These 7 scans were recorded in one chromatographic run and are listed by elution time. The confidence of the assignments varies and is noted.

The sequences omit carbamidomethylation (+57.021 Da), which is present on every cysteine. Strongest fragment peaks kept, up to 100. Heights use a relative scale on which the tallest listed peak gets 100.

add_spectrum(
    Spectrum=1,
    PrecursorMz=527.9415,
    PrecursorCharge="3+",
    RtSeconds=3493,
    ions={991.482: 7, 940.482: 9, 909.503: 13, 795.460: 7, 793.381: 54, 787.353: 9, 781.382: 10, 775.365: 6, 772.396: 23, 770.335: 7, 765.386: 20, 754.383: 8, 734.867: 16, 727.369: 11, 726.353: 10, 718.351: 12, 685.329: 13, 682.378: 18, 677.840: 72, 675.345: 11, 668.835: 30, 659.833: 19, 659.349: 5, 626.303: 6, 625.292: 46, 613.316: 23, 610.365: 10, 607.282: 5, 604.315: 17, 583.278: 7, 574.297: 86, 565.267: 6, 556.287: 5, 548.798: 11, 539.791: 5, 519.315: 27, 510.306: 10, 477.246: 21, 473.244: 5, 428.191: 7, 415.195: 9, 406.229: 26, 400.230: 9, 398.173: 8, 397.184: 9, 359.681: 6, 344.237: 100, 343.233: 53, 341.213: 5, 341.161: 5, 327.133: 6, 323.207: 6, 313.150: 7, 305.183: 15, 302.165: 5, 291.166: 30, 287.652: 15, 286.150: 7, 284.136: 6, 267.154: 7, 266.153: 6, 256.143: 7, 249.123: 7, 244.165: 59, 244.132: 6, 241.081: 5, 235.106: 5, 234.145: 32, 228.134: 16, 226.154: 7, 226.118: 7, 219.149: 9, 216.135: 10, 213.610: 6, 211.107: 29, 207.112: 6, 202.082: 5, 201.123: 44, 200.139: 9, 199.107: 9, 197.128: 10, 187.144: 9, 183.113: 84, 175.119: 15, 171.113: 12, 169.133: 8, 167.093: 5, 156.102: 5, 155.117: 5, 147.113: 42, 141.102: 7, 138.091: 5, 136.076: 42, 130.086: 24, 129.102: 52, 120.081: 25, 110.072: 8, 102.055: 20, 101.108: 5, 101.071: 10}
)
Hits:
* INSDDKNLYLTASK 0.99
Peak annotations: 101.108 = immonium K | 129.102 = y(1)-H2O | 130.086 = y(1)-NH3 | 136.076 = immonium Y | 147.113 = y(1) | 200.139 = a(2) | 211.107 = b(2)-NH3 | 216.135 = y(2)-H2O | 228.134 = b(2) | 234.145 = y(2) | 305.183 = y(3) | 406.229 = y(4) | 519.315 = y(5) | 668.835 = y(12)-H2O++ | 677.840 = y(12)++ | 682.378 = y(6) | 718.351 = b(13)++ | 726.353 = y(13)-NH3++ | 734.867 = y(13)++ | 770.335 = b(7)-NH3 | 787.353 = b(7) | 795.460 = y(7) | 909.503 = y(8)

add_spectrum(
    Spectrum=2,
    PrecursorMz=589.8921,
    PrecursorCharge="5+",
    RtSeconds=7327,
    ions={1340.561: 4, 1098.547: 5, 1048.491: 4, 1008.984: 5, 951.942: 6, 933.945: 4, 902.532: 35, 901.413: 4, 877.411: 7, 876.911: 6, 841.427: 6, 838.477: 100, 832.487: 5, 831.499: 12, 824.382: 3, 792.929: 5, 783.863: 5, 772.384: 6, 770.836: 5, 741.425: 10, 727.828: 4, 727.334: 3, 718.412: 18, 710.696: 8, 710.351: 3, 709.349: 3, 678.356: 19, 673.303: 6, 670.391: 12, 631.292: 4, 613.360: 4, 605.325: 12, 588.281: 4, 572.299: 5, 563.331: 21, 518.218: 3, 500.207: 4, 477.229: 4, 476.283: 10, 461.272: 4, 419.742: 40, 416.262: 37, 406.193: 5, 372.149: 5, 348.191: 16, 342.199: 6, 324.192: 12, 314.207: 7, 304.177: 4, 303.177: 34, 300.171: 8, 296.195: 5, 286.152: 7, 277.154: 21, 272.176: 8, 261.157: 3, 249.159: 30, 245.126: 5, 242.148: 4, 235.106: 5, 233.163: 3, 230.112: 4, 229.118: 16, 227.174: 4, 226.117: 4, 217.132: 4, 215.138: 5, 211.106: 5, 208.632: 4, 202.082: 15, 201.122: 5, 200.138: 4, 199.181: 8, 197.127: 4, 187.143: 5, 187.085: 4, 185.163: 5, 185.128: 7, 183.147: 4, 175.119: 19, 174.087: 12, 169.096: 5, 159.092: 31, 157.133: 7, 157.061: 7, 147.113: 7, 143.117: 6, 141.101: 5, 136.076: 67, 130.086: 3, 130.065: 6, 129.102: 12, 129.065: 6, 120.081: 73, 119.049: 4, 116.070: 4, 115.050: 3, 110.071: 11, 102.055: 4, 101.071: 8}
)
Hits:
* NSSTQLWLITHYHEHGSLYDFLQR 0.99
Peak annotations: 101.071 = immonium Q | 102.055 = immonium E | 110.071 = immonium H | 120.081 = immonium F | 136.076 = immonium Y | 159.092 = immonium W | 174.087 = a(2) | 175.119 = y(1) | 202.082 = b(2) | 208.632 = y(3)++ | 286.152 = y(2)-NH3 | 303.177 = y(2) | 372.149 = b(4)-H2O | 416.262 = y(3) | 500.207 = b(5)-H2O | 518.218 = b(5) | 563.331 = y(4) | 678.356 = y(5) | 710.351 = y(17)+++ | 772.384 = y(18)+++ | 824.382 = y(6)-NH3 | 841.427 = y(6) | 901.413 = y(14)++ | 951.942 = y(15)++ | 1098.547 = y(9)
Further peaks fit a co-eluting peptide: YLALLETLSR/2 at m/z 589.84, with 277.154 = b(2) | 348.191 = b(3) | 461.272 = b(4) | 476.283 = y(4) | 605.325 = y(5) | 718.412 = y(6) | 902.532 = y(8)

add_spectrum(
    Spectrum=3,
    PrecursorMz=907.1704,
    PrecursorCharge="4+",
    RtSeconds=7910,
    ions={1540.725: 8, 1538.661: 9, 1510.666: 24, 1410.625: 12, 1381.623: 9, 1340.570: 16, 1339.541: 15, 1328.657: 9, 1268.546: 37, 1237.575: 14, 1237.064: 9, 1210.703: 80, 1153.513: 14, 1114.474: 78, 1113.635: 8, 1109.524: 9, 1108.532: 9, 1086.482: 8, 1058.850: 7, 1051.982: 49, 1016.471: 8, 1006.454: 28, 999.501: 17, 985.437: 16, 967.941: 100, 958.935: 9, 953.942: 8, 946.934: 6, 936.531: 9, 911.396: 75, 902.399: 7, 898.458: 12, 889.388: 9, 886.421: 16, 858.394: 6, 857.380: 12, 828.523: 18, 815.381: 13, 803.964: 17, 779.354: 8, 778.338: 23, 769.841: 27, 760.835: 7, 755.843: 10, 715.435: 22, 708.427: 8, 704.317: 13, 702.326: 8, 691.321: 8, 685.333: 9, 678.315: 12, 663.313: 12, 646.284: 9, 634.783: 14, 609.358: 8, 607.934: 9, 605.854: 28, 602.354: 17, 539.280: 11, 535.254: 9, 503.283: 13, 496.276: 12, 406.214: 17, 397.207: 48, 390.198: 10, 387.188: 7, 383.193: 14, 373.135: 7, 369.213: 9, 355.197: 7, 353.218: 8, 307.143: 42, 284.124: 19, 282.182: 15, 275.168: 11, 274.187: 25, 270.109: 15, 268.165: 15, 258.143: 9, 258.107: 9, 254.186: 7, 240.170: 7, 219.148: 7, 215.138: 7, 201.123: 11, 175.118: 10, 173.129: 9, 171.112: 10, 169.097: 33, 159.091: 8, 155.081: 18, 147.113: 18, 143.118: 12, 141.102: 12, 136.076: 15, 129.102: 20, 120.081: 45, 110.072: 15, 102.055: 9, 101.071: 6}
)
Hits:
* KAHCLSEVEHDTMPADLPAIAADFVEDQEVCK 0.99
Peak annotations: 101.071 = immonium Q | 102.055 = immonium E | 110.072 = immonium H | 120.081 = immonium F | 129.102 = y(1)-H2O | 147.113 = y(1) | 258.107 = int(AAD) | 282.182 = int(LPA) | 284.124 = int(PAD) | 307.143 = y(2) | 353.218 = int(PAIA) | 373.135 = int(EDQ) | 397.207 = int(PADL) | 406.214 = y(3) | 535.254 = y(4) | 539.280 = int(PAIAAD) | 607.934 = b(16)+++ | 634.783 = y(10)++ | 646.284 = y(5)-NH3 | 663.313 = y(5) | 704.317 = b(12)++ | 760.835 = b(13)-H2O++ | 769.841 = b(13)++ | 778.338 = y(6) | 902.399 = b(16)-H2O++ | 911.396 = b(16)++ | 958.935 = b(17)-H2O++ | 967.941 = b(17)++ | 1006.454 = y(8) | 1016.471 = b(18)++ | 1051.982 = b(19)++ | 1108.532 = b(20)++ | 1153.513 = y(9) | 1237.064 = b(23)++ | 1237.575 = b(23)++ isotope | 1268.546 = y(10) | 1410.625 = y(12) | 1538.661 = b(13)

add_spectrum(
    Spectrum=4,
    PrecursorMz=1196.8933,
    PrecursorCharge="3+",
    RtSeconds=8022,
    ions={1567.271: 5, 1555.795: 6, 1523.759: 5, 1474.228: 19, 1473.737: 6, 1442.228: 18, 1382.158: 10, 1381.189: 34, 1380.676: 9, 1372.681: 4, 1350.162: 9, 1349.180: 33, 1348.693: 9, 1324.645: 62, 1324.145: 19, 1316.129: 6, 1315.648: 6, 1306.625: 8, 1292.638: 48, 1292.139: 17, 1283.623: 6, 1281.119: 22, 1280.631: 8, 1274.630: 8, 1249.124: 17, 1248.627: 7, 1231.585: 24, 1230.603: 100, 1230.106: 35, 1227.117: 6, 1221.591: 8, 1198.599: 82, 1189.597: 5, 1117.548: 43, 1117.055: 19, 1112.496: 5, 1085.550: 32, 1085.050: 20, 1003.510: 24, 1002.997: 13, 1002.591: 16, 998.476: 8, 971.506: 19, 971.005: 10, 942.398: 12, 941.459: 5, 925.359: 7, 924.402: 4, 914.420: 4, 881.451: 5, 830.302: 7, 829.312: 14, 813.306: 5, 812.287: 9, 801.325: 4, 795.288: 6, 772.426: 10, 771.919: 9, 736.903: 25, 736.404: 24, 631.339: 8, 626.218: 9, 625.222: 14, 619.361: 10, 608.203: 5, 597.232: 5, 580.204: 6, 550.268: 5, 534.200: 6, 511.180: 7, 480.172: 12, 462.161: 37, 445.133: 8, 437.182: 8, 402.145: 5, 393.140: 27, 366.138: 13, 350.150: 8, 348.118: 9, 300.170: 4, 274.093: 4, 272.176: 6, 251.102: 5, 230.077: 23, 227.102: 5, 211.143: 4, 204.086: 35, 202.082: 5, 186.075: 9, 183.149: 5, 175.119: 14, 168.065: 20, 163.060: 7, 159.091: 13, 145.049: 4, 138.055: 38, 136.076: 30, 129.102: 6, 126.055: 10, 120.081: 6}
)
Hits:
* NDYSYWLSTPEPMPM(+15.99)SMAPISGDNIRPFISR 0.50
* NDYSYWLSTPEPMPMSM(+15.99)APISGDNIRPFISR 0.45
The peaks do not settle the modification site.
Peak annotations (first sequence): 120.081 = immonium F | 136.076 = immonium Y | 159.091 = immonium W | 175.119 = y(1) | 202.082 = a(2) | 230.077 = b(2) | 393.140 = b(3) | 437.182 = int(SYW) | 462.161 = b(4)-H2O | 480.172 = b(4) | 550.268 = int(SYWL) | 619.361 = y(5) | 625.222 = b(5)-H2O | 626.218 = b(5)-NH3 | 631.339 = y(11)++ | 736.404 = y(13)++ | 736.903 = y(13)++ isotope | 771.919 = y(14)++ | 772.426 = y(14)++ isotope | 801.325 = a(6) | 812.287 = b(6)-NH3 | 829.312 = b(6) | 924.402 = b(7)-H2O | 925.359 = b(7)-NH3 | 942.398 = b(7) | 971.005 = y(18)-CH4SO++ | 971.506 = y(18)-CH4SO++ isotope | 1002.591 = y(8) | 1002.997 = y(18)++ | 1085.050 = y(20)-CH4SO++ | 1085.550 = y(20)-CH4SO++ isotope | 1117.055 = y(20)++ | 1117.548 = y(20)++ isotope | 1221.591 = y(22)-NH3++ | 1230.106 = y(22)++ | 1230.603 = y(22)++ isotope | 1248.627 = y(23)-CH4SO++ | 1249.124 = y(23)-CH4SO++ isotope | 1280.631 = y(23)++ | 1292.139 = y(24)-CH4SO++ | 1292.638 = y(24)-CH4SO++ isotope | 1315.648 = y(24)-NH3++ | 1324.145 = y(24)++ | 1380.676 = y(25)++ | 1473.737 = y(26)++

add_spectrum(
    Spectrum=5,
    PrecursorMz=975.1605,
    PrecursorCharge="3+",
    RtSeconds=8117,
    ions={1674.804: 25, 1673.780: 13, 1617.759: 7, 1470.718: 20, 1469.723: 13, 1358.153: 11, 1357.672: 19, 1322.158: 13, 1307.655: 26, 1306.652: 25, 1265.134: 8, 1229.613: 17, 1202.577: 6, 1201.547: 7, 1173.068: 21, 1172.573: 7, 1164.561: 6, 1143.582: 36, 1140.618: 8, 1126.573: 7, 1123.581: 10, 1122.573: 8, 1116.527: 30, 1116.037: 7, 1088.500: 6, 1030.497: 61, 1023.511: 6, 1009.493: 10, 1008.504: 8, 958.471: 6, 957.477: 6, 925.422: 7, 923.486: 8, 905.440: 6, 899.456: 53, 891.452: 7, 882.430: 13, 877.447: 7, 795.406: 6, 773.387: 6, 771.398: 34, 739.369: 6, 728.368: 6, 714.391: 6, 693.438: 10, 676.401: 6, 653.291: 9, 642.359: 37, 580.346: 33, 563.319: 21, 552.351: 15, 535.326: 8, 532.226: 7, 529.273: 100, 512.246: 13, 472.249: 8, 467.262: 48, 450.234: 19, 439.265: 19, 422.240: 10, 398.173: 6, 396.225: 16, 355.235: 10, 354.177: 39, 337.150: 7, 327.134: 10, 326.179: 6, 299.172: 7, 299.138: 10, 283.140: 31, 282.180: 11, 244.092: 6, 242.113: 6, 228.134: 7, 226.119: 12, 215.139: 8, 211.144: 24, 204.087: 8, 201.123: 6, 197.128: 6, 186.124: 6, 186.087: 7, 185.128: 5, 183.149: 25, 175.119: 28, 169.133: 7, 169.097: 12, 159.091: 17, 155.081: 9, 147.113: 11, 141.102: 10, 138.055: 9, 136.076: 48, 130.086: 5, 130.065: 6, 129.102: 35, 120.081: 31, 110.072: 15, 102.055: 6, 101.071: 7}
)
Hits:
* LPANALLGEENKGFYYLMQELPQER 0.99
Peak annotations: 101.071 = immonium Q | 102.055 = immonium E | 120.081 = immonium F | 136.076 = immonium Y | 141.102 = int(PA-CO) | 169.097 = int(PA) | 175.119 = y(1) | 183.149 = a(2) | 185.128 = int(AL) | 186.087 = int(AN) | 186.124 = int(KG) | 211.144 = b(2) | 226.119 = int(PQ) | 244.092 = int(EN) | 282.180 = b(3) | 283.140 = int(PAN) | 299.138 = int(YY-CO) | 299.172 = int(NAL) | 327.134 = int(YY) | 354.177 = int(PANA) | 355.235 = int(ALLG) | 396.225 = b(4) | 439.265 = a(5) | 450.234 = y(7)++ | 467.262 = b(5) | 512.246 = y(4)-NH3 | 529.273 = y(4) | 552.351 = a(6) | 563.319 = b(6)-NH3 | 580.346 = b(6) | 642.359 = y(5) | 676.401 = b(7)-NH3 | 693.438 = b(7) | 771.398 = y(6) | 882.430 = y(7)-NH3 | 899.456 = y(7) | 958.471 = y(15)++ | 1030.497 = y(8) | 1116.037 = y(18)++ | 1122.573 = b(11) | 1123.581 = b(11) isotope | 1126.573 = y(9)-NH3 | 1143.582 = y(9) | 1172.573 = y(19)++ | 1306.652 = y(10) | 1307.655 = y(10) isotope | 1469.723 = y(11) | 1470.718 = y(11) isotope | 1673.780 = y(13)

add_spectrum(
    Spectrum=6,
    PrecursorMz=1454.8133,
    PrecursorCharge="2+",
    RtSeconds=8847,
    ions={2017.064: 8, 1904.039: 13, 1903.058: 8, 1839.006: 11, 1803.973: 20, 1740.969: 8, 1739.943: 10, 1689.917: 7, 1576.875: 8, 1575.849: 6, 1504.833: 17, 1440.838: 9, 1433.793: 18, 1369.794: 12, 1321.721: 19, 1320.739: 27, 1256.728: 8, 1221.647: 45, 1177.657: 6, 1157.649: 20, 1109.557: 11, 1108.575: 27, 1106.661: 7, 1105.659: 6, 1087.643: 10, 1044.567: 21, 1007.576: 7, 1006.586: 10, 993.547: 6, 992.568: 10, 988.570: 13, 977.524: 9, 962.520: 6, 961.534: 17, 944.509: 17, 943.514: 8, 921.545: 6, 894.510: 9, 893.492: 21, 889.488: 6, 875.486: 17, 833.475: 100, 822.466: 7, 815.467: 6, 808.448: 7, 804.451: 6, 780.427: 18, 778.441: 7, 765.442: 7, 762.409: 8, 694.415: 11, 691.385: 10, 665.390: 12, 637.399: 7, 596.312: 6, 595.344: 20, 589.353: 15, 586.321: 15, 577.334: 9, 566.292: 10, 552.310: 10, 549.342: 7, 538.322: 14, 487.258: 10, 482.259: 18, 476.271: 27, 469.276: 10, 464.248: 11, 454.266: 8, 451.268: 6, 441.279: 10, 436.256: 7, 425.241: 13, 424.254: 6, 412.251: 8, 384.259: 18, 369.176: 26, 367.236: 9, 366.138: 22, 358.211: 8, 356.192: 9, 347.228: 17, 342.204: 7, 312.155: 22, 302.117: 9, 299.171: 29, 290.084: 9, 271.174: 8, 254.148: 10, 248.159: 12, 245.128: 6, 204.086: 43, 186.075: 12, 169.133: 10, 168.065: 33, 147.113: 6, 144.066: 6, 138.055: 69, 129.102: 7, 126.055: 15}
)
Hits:
* ALGGIGPVDLLVNNAALVIM(+15.99)QPFLEVTK 0.99
Peak annotations: 129.102 = y(1)-H2O | 147.113 = y(1) | 245.128 = int(PF) | 248.159 = y(2) | 254.148 = int(GPV) | 271.174 = a(4) | 299.171 = b(4) | 312.155 = int(PVD) | 342.204 = int(DLL) | 347.228 = y(3) | 358.211 = int(PFL) | 367.236 = int(IGPV) | 369.176 = int(GPVD) | 384.259 = a(5) | 412.251 = b(5) | 425.241 = int(PVDL) | 441.279 = a(6) | 451.268 = b(6)-H2O | 469.276 = b(6) | 476.271 = y(4) | 487.258 = int(PFLE) | 538.322 = int(PVDLL) | 586.321 = int(PFLEV) | 589.353 = y(5) | 637.399 = a(8) | 665.390 = b(8) | 762.409 = b(9)-H2O | 780.427 = b(9) | 815.467 = y(7)-H2O | 833.475 = y(7) | 875.486 = b(10)-H2O | 893.492 = b(10) | 943.514 = y(8)-H2O | 944.509 = y(8)-NH3 | 961.534 = y(8) | 988.570 = b(11)-H2O | 1006.586 = b(11) | 1044.567 = y(9)-CH4SO | 1087.643 = b(12)-H2O | 1105.659 = b(12) | 1106.661 = b(12) isotope | 1108.575 = y(9) | 1157.649 = y(10)-CH4SO | 1221.647 = y(10) | 1256.728 = y(11)-CH4SO | 1320.739 = y(11) | 1433.793 = y(12) | 1440.838 = y(13)-CH4SO | 1504.833 = y(13) | 1689.917 = y(15) | 1803.973 = y(16) | 1903.058 = y(17)

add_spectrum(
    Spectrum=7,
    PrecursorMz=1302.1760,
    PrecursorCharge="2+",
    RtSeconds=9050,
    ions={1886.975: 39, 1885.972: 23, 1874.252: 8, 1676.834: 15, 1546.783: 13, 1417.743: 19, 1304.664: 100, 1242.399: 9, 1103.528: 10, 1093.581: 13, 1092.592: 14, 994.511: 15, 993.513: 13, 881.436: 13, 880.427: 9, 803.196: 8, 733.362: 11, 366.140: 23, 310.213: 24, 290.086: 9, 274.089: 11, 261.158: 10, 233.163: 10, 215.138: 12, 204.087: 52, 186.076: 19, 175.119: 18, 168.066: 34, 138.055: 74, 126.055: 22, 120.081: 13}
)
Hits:
* LTLFENPLEELPDVLFGEMAGLR 0.90
Peak annotations: 120.081 = immonium F | 175.119 = y(1) | 215.138 = b(2) | 233.163 = int(LF-CO) | 261.158 = int(LF) | 310.213 = b(3)-H2O | 733.362 = y(7) | 880.427 = y(8) | 993.513 = y(9) | 994.511 = y(9) isotope | 1092.592 = y(10) | 1304.664 = y(12) | 1417.743 = y(13) | 1546.783 = y(14) | 1885.972 = y(17) | 1886.975 = y(17) isotope

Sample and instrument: Sample species: Mus musculus. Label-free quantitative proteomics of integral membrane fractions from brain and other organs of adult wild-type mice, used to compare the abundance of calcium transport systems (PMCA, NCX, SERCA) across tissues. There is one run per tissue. Proteins were cut into peptides with trypsin.